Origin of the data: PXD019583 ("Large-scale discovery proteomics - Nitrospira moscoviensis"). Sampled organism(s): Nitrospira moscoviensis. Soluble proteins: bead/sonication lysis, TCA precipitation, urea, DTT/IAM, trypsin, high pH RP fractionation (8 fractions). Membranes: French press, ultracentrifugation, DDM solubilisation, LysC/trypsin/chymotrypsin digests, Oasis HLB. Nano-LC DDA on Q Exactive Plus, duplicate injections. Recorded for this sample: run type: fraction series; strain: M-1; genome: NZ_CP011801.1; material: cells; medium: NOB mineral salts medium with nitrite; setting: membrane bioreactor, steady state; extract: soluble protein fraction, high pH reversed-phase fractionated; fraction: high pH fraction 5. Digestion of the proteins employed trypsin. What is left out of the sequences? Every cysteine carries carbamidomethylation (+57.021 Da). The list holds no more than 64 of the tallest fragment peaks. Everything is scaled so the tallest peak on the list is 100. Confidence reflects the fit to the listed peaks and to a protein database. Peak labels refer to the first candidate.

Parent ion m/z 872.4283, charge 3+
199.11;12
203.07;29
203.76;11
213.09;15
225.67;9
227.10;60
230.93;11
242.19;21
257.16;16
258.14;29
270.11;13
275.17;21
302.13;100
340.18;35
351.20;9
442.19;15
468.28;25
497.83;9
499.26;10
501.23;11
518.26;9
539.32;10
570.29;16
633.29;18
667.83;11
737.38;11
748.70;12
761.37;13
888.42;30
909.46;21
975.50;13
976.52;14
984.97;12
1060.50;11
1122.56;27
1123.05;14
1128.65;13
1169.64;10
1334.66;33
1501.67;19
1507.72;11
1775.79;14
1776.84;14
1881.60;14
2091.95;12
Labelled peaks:
275.17  y_2
518.26  y_4
633.29  y_5
761.37  y_6
975.50  y_8
1122.56  y_9
1334.66  y_11
667.83  y_11(2+)
888.42  y_16(2+)
203.07  b_2
302.13  b_3
257.16  y_2-H2O
258.14  y_2-NH3
501.23  y_4-NH3
976.52  b_10-H2O
199.11  PE-CO internal
213.09  PD internal
227.10  PE internal
242.19  IK internal
270.11  PGD internal
340.18  PEI internal
442.19  PGDTA internal
468.28  PEIK internal
ID: SDVAPEIKPGDTAPDFTLKDQDQK - high
Chemical formula: C113H179N29O42
Theoretical neutral mass: 2614.2762 Da
Explained intensity: 68%
Source protein: Peroxiredoxin (bcp2, A0A0K2GIB3)
Residues: 2-25
Species: Nitrospira moscoviensis
Precursor neutral mass: 2614.263 Da
Order not shown by the fragments: S1-D2, A4-K8, P9-A13, P14-D15, T17-L18, Q21-D22, Q23-K24